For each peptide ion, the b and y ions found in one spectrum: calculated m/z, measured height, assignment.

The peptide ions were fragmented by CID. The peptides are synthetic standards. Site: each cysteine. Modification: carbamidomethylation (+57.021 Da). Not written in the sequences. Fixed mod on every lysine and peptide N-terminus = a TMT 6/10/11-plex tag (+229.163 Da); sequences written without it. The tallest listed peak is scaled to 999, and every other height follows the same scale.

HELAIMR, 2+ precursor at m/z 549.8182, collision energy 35
```
603.365[999] (y5)
793.477[939] (b5)
680.393[789] (b4)
732.407[719] (y6)
496.272[709] (b2)
924.517[639] (b6)
367.229[480] (b1)
175.119[370] (y1)
340.700[280] (b4++)
609.356[280] (b3)
490.281[180] (y4)
397.242[120] (b5++)
462.762[90] (b6++)
306.159[80] (y2)
419.243[50] (y3)
366.707[40] (y6++)
245.644[20] (y4++)
```

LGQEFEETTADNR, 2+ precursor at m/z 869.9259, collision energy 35
```
1450.690[999] (b11)
289.162[370] (y2)
1062.531[240] (b7)
933.488[210] (b6)
1396.598[200] (y12)
657.377[180] (b4)
677.321[170] (y6)
1082.475[150] (y9)
806.364[140] (y7)
528.334[80] (b3)
804.445[80] (b5)
343.254[70] (b1)
1163.578[70] (b8)
1211.517[70] (y10)
1264.626[60] (b9)
1335.663[60] (b10)
1564.733[60] (b12)
935.406[50] (y8)
576.274[40] (y5)
400.276[30] (b2)
1339.576[30] (y11)
404.189[20] (y3)
475.226[20] (y4)
```

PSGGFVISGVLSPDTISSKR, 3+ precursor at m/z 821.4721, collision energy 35
```
774.435[999] (b6)
1132.652[939] (y8)
460.790[819] (y6++)
675.366[519] (b5)
1031.572[519] (b9)
788.449[480] (y13++)
566.830[470] (y8++)
1130.641[440] (b10)
1219.684[440] (y9)
1144.649[430] (b19++)
610.346[400] (y9++)
887.519[360] (b7)
1332.768[270] (y10)
920.573[240] (y6)
666.888[210] (y10++)
1243.725[210] (b11)
1542.837[210] (b14)
706.441[200] (y4)
744.933[200] (y12++)
844.991[200] (y14++)
1330.757[200] (b12)
894.525[190] (y15++)
974.551[190] (b8)
716.422[130] (y11++)
996.570[130] (y17++)
528.298[120] (b4)
1035.600[110] (y7)
1068.597[110] (y19++)
619.409[70] (y3)
968.059[70] (y16++)
1025.081[70] (y18++)
414.255[60] (b2)
471.276[60] (b3)
1488.858[60] (y12)
1575.890[60] (y13)
410.266[40] (y5++)
532.377[40] (y2)
353.724[30] (y4++)
518.303[30] (y7++)
1431.837[20] (y11)
1688.974[20] (y14)
266.692[10] (y2++)
310.208[10] (y3++)
1788.043[10] (y15)
```

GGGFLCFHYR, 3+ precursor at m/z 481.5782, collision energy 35
```
548.303[999] (b4)
622.310[839] (y4)
661.387[589] (b5)
475.241[450] (y3)
391.674[430] (y5++)
782.340[360] (y5)
634.808[340] (b9++)
553.276[330] (b8++)
338.182[310] (y2)
448.216[240] (y6++)
821.418[180] (b6)
175.119[170] (y1)
311.658[160] (y4++)
238.124[150] (y3++)
401.235[120] (b3)
968.486[60] (b7)
521.750[40] (y7++)
550.261[40] (y8++)
895.424[30] (y6)
287.192[20] (b1)
344.213[20] (b2)
```

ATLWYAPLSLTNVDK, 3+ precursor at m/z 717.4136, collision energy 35
```
491.303[999] (y2)
935.519[730] (b6)
608.361[384] (y9++)
805.462[307] (y5)
590.371[288] (y3)
704.414[269] (y4)
376.276[231] (y1)
864.482[134] (b5)
701.418[115] (b4)
1145.656[77] (b8)
515.339[58] (b3)
559.835[58] (y8++)
643.880[58] (y10++)
725.411[58] (y11++)
918.546[58] (y6)
1215.715[58] (y9)
403.234[38] (y5++)
1005.578[38] (y7)
1232.688[38] (b9)
503.293[19] (y7++)
```

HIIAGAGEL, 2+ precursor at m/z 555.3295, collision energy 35
```
489.782[999] (b8++)
517.262[330] (y6)
593.397[180] (b3)
664.434[160] (b4)
425.261[150] (b7++)
792.493[130] (b6)
361.232[110] (b5++)
396.750[90] (b6++)
480.313[80] (b2)
446.225[60] (y5)
849.514[60] (b7)
630.346[40] (y7)
721.456[40] (b5)
318.166[30] (y3)
978.557[20] (b8)
261.145[10] (y2)
332.721[10] (b4++)
367.229[10] (b1)
389.203[10] (y4)
743.430[10] (y8)
```

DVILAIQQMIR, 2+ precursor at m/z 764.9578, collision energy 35
```
972.566[999] (y8)
741.471[949] (b5)
859.482[829] (y7)
345.197[809] (b1)
557.350[789] (b3)
670.434[719] (b4)
1085.650[709] (y9)
444.266[669] (b2)
854.555[519] (b6)
1184.718[509] (y10)
788.445[350] (y6)
675.361[250] (y5)
982.613[230] (b7)
1110.672[150] (b8)
1354.797[140] (b10)
547.302[130] (y4)
1241.713[120] (b9)
419.243[40] (y3)
288.203[30] (y2)
430.245[30] (y7++)
543.329[20] (y9++)
```

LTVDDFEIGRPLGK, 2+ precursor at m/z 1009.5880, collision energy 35
```
1245.752[999] (y9)
773.424[989] (b5)
1360.779[639] (y10)
658.397[629] (b4)
623.379[539] (y9++)
969.641[529] (y7)
680.893[500] (y10++)
643.434[350] (y4)
1049.535[340] (b7)
856.557[260] (y6)
1675.922[200] (y13)
1375.742[170] (b10)
444.302[150] (b2)
1475.806[150] (y11)
343.254[130] (b1)
1162.619[130] (b8)
920.493[100] (b6)
1098.683[100] (y8)
1574.874[90] (y12)
433.297[80] (y2)
543.370[80] (b3)
838.464[80] (y13++)
485.324[70] (y7++)
821.954[70] (b13++)
799.535[60] (y5)
688.375[50] (b10++)
793.443[50] (b12++)
1219.641[50] (b9)
738.406[40] (y11++)
376.276[30] (y1)
787.941[30] (y12++)
1585.879[30] (b12)
1642.900[30] (b13)
549.845[20] (y8++)
```

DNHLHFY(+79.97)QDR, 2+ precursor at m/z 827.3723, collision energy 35
```
945.361[999] (y6)
345.197[959] (b1)
1309.547[939] (y9)
709.383[869] (b4)
1479.626[849] (b9)
740.316[539] (b9++)
846.442[539] (b5)
808.303[509] (y5)
459.240[470] (b2)
1058.446[470] (y7)
596.299[460] (b3)
661.234[450] (y4)
1195.504[430] (y8)
993.510[420] (b6)
418.204[410] (y3)
655.277[380] (y9++)
682.803[310] (b8++)
473.184[200] (y6++)
618.774[150] (b7++)
598.256[120] (y8++)
1364.599[110] (b8)
497.259[100] (b6++)
1236.540[100] (b7)
290.146[80] (y2)
423.725[60] (b5++)
404.655[40] (y5++)
```

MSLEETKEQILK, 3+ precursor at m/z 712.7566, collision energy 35
```
767.913[999] (b9++)
659.429[959] (y7++)
690.369[939] (b4)
888.530[939] (y11++)
489.360[909] (y2)
824.455[909] (b10++)
376.276[759] (y1)
602.444[729] (y3)
880.997[619] (b11++)
703.884[579] (b8++)
819.412[569] (b5)
723.950[539] (y8++)
730.502[460] (y4)
859.545[420] (y5)
361.211[330] (b1)
448.243[230] (b2)
561.327[220] (b3)
920.460[130] (b6)
430.276[40] (y5++)
788.472[30] (y9++)
1216.803[30] (y6)
1406.760[30] (b8)
1647.903[30] (b10)
639.362[20] (b7++)
1277.718[20] (b7)
1317.851[20] (y7)
1534.819[20] (b9)
1760.987[20] (b11)
1446.893[10] (y8)
```